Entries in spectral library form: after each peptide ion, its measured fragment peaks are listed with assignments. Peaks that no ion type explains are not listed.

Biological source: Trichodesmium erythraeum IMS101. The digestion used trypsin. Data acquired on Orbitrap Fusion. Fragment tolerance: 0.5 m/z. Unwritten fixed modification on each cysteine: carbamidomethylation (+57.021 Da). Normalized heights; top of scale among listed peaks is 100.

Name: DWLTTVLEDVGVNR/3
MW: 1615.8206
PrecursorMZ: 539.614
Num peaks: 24
159.1 6 W immonium
175.0 7 y1
272.0 10 y2-NH3
274.0 23 a2
284.0 13 b2-H2O
289.1 10 y2
302.0 34 b2
388.1 8 y3
397.1 9 b3-H2O
415.1 16 b3
428.1 6 y4-NH3
445.2 100 y4
446.1 19 y4 isotope
544.2 53 y5
545.2 13 y5 isotope
599.1 17 b5-H2O
659.2 44 y6
660.2 10 y6 isotope
698.2 16 b6-H2O
716.2 5 b6
770.3 9 y7-H2O
788.3 39 y7
789.3 11 y7 isotope
901.4 10 y8
Confidence in the match: high

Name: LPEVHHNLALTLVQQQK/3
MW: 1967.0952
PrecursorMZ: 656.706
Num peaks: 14
147.0 26 y1
183.1 26 a2
340.1 26 b3
385.1 35 y3-H2O
414.1 95 b7^2+
471.1 32 b8^2+
506.2 56 b9^2+
613.2 46 b11^2+
630.3 59 y5
743.4 49 y6
827.3 35 b7
844.4 100 y7
845.4 53 y7 isotope
1011.4 26 b9
Confidence in the match: high

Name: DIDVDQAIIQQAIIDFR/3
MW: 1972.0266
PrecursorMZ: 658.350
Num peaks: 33
157.0 5 y1-H2O
175.2 8 y1
201.1 86 a2
229.0 19 b2
305.1 6 y2-NH3
322.1 100 y2
344.1 40 b3
437.1 19 y3
443.1 8 b4
550.2 27 y4
551.2 9 y4 isotope
558.2 5 b5
644.2 5 y11^2+
663.2 39 y5
664.2 12 y5 isotope
686.1 5 b6
734.3 44 y6
735.3 14 y6 isotope
739.2 5 b7-H2O
757.2 29 b7
758.2 13 b7 isotope
844.4 6 y7-H2O
845.4 11 y7-NH3
846.3 7 y7-NH3 isotope
862.4 40 y7
870.3 10 b8
990.4 32 y8
991.4 14 y8 isotope
1103.5 36 y9
1104.5 24 y9 isotope
1216.6 7 y10
1217.5 6 y10 isotope
1287.6 5 y11
Confidence in the match: high

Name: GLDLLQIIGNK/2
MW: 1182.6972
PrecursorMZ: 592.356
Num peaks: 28
129.1 21 y1-H2O
143.0 97 a2
147.1 14 y1
171.0 50 b2
261.1 11 y2
286.0 100 b3
318.1 70 y3
371.1 16 a4
399.1 26 b4
400.1 9 b4 isotope
414.1 9 y4-NH3
431.2 70 y4
432.2 6 y4 isotope
512.2 9 b5
526.2 9 y5-H2O
544.2 36 y5
545.2 8 y5 isotope
583.3 14 parent-H2O^2+
623.2 7 b6-NH3
655.3 38 y6-NH3
656.1 11 y6-NH3 isotope
672.3 44 y6
673.3 13 y6 isotope
753.3 9 b7
785.4 68 y7
898.4 9 y8
1013.5 25 y9
1014.5 13 y9 isotope
Confidence in the match: high